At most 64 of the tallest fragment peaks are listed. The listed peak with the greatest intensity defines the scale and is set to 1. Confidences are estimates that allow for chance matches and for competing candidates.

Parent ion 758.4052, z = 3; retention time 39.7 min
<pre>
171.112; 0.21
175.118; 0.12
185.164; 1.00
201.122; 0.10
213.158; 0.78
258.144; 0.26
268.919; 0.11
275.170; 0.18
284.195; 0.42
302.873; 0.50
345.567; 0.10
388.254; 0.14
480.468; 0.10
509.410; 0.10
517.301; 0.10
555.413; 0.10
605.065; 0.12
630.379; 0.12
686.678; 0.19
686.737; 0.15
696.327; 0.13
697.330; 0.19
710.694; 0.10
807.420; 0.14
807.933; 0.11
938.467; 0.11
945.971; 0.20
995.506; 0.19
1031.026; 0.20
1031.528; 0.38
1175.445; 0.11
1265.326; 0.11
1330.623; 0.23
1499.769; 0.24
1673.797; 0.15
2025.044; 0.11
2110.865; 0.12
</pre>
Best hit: VIAVYDLGGGTFDISILEIQK plus a sodium ion in place of a proton (+21.982 Da), site not determined
Estimated confidence: 0.40
Competing matches: nothing close
Measured neutral mass: 2272.194 Da
Assignments: {"y2 +QK": 275.170, "y3 +I": 388.254, "y4 +E": 517.301, "y5 +L": 630.379, "y14": 1499.769, "y17^2 +YDL": 945.971, "y18^2 +V": 995.506, "y19^2 +A": 1031.026, "b2 +VI": 213.158, "b3 +A": 284.195, "b13": 1330.623, "y2-17": 258.144, "a2": 185.164, "AV internal": 171.112, "IS internal": 201.122, "y19^2 iso1": 1031.528}

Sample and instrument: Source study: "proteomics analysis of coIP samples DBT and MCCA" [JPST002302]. Taxonomy: Mus musculus. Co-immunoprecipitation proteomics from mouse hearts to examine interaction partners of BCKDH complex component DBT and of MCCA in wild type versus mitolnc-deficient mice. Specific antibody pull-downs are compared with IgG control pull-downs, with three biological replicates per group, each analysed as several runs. Sample details: genotype: wild type; treatment: anti-DBT antibody pull-down. The protease used was trypsin. MS2 spectra: HCD, acquired on Q Exactive.